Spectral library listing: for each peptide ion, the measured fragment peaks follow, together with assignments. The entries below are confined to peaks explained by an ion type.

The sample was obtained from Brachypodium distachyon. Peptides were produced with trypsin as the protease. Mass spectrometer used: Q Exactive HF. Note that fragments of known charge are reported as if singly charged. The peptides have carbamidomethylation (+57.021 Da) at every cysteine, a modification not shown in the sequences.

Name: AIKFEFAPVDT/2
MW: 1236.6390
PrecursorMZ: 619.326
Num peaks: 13
120.0658 44 y1
120.0810 62 F immonium
157.1337 40 a2
185.1291 18 b2
217.0816 94 y2-H2O
235.0924 50 y2
268.1660 28 APV internal
312.1547 100 PVD internal
413.2025 15 y4-H2O
431.2121 65 y4
495.2235 18 FEFA internal
736.4056 12 b6
807.4407 64 b7
Confidence: 0.99